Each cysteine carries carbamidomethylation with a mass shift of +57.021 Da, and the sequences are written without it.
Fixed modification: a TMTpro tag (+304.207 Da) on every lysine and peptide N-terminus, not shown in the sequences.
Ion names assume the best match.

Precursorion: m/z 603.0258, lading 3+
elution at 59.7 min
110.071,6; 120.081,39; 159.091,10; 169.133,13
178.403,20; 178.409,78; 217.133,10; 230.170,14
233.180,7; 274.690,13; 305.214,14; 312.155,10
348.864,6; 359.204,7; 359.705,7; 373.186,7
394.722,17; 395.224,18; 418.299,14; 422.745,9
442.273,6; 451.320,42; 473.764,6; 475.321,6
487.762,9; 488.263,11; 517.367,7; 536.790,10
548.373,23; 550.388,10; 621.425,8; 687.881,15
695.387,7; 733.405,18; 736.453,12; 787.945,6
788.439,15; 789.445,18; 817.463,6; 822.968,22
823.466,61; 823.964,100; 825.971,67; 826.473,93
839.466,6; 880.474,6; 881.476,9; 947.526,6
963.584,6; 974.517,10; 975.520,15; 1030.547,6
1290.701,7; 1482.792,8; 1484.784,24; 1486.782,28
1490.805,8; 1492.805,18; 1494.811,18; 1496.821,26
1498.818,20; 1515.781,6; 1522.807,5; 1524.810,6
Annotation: none
Best hit: unidentified
Observed mass: 1806.056 Da

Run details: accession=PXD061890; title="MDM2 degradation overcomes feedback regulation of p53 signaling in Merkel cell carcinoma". The origin of the sample is Homo sapiens. The protease used was trypsin. Fragmentation was carried out by HCD, with Orbitrap Fusion Lumos as the instrument.